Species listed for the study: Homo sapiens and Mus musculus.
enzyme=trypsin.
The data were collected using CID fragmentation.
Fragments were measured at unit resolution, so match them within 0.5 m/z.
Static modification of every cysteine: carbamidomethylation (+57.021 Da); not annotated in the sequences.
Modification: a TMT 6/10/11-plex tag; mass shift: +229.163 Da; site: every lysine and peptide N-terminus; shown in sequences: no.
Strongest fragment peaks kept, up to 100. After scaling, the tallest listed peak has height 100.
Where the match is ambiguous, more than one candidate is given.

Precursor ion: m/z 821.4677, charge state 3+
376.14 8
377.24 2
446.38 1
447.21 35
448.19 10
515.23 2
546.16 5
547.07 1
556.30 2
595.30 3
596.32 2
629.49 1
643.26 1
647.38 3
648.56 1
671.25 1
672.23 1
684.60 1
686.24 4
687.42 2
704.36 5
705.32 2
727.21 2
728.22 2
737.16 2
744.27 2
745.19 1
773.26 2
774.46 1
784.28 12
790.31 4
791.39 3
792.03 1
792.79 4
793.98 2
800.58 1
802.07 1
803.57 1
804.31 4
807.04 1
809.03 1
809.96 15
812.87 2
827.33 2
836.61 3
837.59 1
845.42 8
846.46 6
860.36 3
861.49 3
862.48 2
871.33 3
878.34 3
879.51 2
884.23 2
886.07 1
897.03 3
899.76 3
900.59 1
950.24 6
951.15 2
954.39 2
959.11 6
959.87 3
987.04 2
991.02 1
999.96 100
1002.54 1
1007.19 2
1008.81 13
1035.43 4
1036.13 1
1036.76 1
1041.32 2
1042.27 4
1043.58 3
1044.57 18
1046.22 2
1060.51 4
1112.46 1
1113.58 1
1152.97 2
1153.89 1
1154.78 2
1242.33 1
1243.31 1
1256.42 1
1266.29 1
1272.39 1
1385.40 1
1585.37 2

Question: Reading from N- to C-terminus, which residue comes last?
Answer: That is lysine (K).

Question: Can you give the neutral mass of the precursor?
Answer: 2461.381 Da. Working: subtract the proton mass 1.00728 from the m/z, then multiply by 3.

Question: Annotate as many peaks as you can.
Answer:
- y_1 +K, 376.14
- y_2 +A, 447.21
- y_3 +V, 546.16
- y_5 +GT, 704.36
- y_7 +SS, 878.34
- b_3 +SVV, 515.23
- b_5 +QT, 744.27
- b_6 +T, 845.42
- b_14++, 792.79
- b_15++ +S, 836.61
- b_18++ +SGT, 959.11
- b_19++ +V, 1008.81
- y_9-H2O, 1060.51
- b_19-H2O++, 999.96
- b_14-H2O++ or b_14-NH3++, 784.28
- y_1 M+1, 377.24
- y_2 M+1, 448.19
- y_3 M+1, 547.07
- y_5 M+1, 705.32
- y_7 M+1, 879.51

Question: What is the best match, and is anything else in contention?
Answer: SVVQTTPVAGSQSLSSGTVAK (99%)

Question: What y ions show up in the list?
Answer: y1, y2, y3, y5 and y7.

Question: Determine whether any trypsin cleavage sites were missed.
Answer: No, none.